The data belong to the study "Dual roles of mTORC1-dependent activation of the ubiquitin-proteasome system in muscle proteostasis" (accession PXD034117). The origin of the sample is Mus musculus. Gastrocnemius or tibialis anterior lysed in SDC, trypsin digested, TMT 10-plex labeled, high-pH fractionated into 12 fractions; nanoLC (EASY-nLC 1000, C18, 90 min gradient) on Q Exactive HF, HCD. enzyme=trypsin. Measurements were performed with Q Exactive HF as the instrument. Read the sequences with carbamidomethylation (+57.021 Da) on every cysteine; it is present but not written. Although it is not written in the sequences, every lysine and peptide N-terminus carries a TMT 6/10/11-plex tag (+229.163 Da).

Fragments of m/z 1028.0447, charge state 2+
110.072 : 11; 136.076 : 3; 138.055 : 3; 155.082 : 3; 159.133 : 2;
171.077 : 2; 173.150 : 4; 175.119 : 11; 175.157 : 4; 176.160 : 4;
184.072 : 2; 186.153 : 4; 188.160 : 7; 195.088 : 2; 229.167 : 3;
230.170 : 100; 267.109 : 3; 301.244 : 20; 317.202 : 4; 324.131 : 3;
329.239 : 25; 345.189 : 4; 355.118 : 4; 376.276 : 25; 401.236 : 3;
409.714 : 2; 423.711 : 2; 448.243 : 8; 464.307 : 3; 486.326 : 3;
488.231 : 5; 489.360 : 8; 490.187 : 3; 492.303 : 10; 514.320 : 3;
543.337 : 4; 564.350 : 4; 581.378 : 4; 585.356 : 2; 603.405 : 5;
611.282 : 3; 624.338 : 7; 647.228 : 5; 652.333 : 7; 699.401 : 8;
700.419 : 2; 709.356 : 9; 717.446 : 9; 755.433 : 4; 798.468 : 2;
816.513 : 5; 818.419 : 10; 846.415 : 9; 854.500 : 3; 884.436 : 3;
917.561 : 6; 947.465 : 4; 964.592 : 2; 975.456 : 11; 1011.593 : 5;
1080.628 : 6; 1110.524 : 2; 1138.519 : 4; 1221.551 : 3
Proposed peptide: VYCGHEYTVNNLK
Certainty: almost certain, 99%
Not ruled out: none
Precursor mass error: +4.3 ppm
Matched intensity: 72%
Backbone bonds with an ion: 12 of 12
Protein match: Hydroxyacylglutathione hydrolase, mitochondrial (Hagh, Q99KB8)
Location: 218-230
Peak identities: immonium H (110.07), immonium Y (136.08), internal-GH (195.09), intact tag (230.17), internal-HE (267.11), a1 (301.24), internal-GHE (324.13), b1 (329.24), internal-CGH (355.12), y1 (376.28), a2 (464.31), b6^2+ (488.23), y2 (489.36), b2 (492.30), y3 (603.41), b8-18^2+ (611.28), a3 (624.34), b3 (652.33), y4-17 (700.42), b4 (709.36), y4 (717.45), y5 (816.51), a5 (818.42), b5 (846.42), y6 (917.56), a6 (947.47), b6 (975.46), y7 (1080.63), a7 (1110.52), b7 (1138.52), b8-18 (1221.55)